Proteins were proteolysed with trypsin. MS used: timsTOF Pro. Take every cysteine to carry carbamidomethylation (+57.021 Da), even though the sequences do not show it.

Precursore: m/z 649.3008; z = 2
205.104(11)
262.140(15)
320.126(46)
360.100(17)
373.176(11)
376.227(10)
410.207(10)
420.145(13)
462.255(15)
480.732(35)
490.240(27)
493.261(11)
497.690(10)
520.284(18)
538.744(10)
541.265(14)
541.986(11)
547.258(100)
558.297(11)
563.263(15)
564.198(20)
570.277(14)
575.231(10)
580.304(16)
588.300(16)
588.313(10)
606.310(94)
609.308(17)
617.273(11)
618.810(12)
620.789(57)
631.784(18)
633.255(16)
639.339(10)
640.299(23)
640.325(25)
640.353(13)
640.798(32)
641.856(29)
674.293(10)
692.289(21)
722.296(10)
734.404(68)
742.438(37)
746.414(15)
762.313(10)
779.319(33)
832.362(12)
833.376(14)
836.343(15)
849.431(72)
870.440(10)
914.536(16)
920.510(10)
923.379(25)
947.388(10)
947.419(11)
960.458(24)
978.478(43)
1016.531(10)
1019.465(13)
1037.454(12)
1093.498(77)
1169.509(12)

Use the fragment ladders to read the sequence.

The precursor has m/z 649.3008 and charge 2+, which gives a neutral mass of 1296.587 Da.

y ladder (C-terminus first), start = water + proton (19.018):
y2 262.140: +243.122 = tentatively D + K, or R + S, order unknown
y4 462.255: +200.115 = tentatively L/I + S, or T + V, order unknown
y6 606.310: +144.055 = tentatively G + S, order unknown
y7 734.404: +128.094 = K
y8 849.431: +115.027 = D
y9 978.478: +129.047 = E
y10 1093.498: +115.020 = D
End of the y ladder to MH+: 204.10 = tentatively F + G, order unknown

Start at 1.007 (a proton) and follow the b series from the N-terminus:
b ion 320.126: +319.119 = residues not identified by this step
b ion 564.198: +244.072 = tentatively D + E, or M(+15.99) + P, order unknown
b ion 692.289: +128.091 = K
b ion 779.319: +87.030 = S
b ion 836.343: +57.024 = G
b ion 923.379: +87.036 = S
What remains between the final b ion and the whole peptide (MH+, less water)? 356.20 = residues not identified by this step

The complement of y 262.140 lies 113.08 from b 923.379: L/I

Partial sequence: <204.10>DEDKSGSL<243.122>. L = Leu or Ile.

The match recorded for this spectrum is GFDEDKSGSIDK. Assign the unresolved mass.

The gap of 204.10 is GF, calculated 204.090.
The gap of 243.122 is DK, calculated 243.122.
Whole peptide: calculated 1296.583 Da, measured 1296.587.

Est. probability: 99%
Fragment annotation:
262.14	y_2
320.13	b_3
462.26	y_4
480.73	y_9-H2O++
538.74	y_10-NH3++
547.26	y_10++
564.20	b_5
588.30	y_6-H2O
606.31	y_6
620.79	y_11++
640.30	parent-H2O++
640.80	parent-NH3++
692.29	b_6
734.40	y_7
779.32	b_7
836.34	b_8
849.43	y_8
923.38	b_9
960.46	y_9-H2O
978.48	y_9
1093.50	y_10